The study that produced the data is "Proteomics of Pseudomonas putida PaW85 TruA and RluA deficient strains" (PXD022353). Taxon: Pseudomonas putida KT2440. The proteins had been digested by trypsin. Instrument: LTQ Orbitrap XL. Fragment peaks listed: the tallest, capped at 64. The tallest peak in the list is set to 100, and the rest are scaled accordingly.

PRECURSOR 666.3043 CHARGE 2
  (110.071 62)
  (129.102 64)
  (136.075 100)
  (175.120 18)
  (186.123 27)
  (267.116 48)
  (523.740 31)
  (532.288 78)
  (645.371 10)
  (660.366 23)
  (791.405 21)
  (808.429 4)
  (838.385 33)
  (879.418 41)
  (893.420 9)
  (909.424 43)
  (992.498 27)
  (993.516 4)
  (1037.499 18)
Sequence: MYNDYLPPYR
Assignment confidence: probable, 90%
Mods: none
Precursor mass error: -5.7 ppm
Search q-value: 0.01
From protein: Periplasmic beta-glucosidase (bglX, Q88N13)
Protein positions: 227-236
Taxon: Pseudomonas putida
Order not fixed by the main ion series: M1-Y2, N3-D4, P7-Y9
Peak assignments:
  136.075 immonium Y
  532.288 y4
  267.116 a2
  791.405 y6-17
  1037.499 y8
  175.120 y1
  645.371 y5
  808.429 y6